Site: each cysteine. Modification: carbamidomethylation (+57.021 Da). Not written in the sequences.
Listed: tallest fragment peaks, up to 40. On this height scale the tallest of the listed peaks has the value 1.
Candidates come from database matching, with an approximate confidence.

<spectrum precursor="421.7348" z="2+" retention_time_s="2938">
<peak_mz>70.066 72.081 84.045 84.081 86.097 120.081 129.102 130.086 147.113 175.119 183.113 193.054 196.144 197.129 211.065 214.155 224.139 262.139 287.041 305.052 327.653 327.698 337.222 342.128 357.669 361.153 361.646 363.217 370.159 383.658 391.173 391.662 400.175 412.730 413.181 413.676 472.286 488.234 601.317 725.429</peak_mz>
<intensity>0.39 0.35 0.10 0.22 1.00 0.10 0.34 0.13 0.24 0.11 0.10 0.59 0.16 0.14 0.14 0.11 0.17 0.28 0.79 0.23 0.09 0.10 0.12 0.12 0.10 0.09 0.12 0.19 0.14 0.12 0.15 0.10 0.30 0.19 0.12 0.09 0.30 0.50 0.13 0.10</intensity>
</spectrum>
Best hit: QLLPEDK
Posterior probability: 98%
PTMs: none
Mass error: +0.6 ppm
Intensity explained: 46%
Measured neutral mass: 841.455 Da
Order not shown by the fragments: Q1-L2, P4-E5
Ion assignments:
| m/z | ion |
|---|---|
| 70.07 | P immonium |
| 84.05 | E-H2O immonium |
| 84.08 | K-NH3 immonium |
| 86.10 | L/I immonium |
| 129.10 | y1-H2O |
| 130.09 | y1-NH3 |
| 147.11 | y1 |
| 214.16 | a2 |
| 224.14 | b2-H2O |
| 262.14 | y2 |
| 337.22 | b3-H2O |
| 342.13 | internal PED |
| 412.73 | p-H2O^2 |
| 488.23 | y4 |
| 601.32 | y5 |

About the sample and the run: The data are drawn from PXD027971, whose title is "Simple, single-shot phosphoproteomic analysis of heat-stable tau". Species in the dataset: Macaca mulatta and Rattus norvegicus. Sample conditions: material: dorsolateral prefrontal cortex; time: 7 years of age; age group: young; extract: heat-stable fraction, total lysate (unenriched). enzyme=trypsin. The measurements were made on Q Exactive.